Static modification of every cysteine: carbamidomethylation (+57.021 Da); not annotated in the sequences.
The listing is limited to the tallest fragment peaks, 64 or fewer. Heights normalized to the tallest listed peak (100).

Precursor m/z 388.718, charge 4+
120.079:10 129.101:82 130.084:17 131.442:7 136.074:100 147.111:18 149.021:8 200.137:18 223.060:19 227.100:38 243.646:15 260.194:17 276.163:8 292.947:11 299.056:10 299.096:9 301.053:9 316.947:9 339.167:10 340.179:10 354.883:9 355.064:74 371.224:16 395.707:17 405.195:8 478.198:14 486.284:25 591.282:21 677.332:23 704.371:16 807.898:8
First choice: AKPGADHLLYPEIK
Probability: 0.90
PTMs: none
Theoretical neutral mass: 1550.8457 Da
Matched intensity: 67%
Cleavages seen: 6 of 13
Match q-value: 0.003
Measured neutral mass: 1550.843 Da
Stretches of unproven order: A1-K2, P3-H7, L9-Y10, P11-E12
Ions assigned:
mz,ion
147.111,y(1) +K
260.194,y(2) +I
486.284,y(4) +PE
243.646,y(4) 2+
200.137,b(2) +AK
677.332,b(7)
339.167,b(7) 2+
395.707,b(8) 2+ +L
129.101,y(1)-H2O
130.084,y(1)-NH3
371.224,y(3)-H2O
227.100,internal-PE
340.179,internal-PEI
478.198,internal-PGADH
591.282,internal-PGADHL
136.074,immonium Y

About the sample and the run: Sample details: organism: Nicotiana benthamiana. Enzyme used for proteolysis: trypsin. MS2 spectra: HCD, acquired on Orbitrap Exploris 480.